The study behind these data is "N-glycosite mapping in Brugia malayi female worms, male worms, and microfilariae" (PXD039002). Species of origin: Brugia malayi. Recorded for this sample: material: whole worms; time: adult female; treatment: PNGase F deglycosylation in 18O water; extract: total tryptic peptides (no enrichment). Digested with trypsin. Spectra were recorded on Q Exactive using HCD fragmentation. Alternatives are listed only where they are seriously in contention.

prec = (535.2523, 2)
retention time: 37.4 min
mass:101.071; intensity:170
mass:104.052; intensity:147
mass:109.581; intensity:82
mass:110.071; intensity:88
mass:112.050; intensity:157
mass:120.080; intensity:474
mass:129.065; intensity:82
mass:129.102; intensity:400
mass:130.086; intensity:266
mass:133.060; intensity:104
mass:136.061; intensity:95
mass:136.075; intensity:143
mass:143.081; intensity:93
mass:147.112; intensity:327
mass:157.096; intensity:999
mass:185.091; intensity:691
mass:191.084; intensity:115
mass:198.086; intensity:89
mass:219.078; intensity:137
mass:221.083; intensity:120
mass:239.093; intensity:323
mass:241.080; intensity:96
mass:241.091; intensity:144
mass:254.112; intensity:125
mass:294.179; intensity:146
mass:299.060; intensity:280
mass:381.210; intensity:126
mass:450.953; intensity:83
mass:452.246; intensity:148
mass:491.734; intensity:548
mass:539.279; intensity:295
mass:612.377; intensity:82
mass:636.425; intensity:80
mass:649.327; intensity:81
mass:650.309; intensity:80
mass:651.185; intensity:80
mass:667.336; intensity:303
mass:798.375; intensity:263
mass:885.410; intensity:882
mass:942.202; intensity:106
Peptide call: SPSMQSASFK
Match confidence: 99%
Competing matches: n/a
Monoisotopic mass: 1068.4910 Da; Mass error: -0.9 ppm; Cleavages seen: 9 of 9; Species: Brugia malayi
Peak identities: 147.11 -> y1 | 294.18 -> y2 | 381.21 -> y3 | 452.25 -> y4 | 539.28 -> y5 | 667.34 -> y6 | 798.38 -> y7 | 885.41 -> y8 | 491.73 -> y9^2+ | 185.09 -> b2 | 129.10 -> y1-H2O | 130.09 -> y1-NH3 | 649.33 -> y6-H2O | 650.31 -> y6-NH3 | 254.11 -> b3-H2O | 157.10 -> a2 | 191.08 -> internal SM-CO | 219.08 -> internal SM | 101.07 -> Q immonium | 104.05 -> M immonium | 120.08 -> F immonium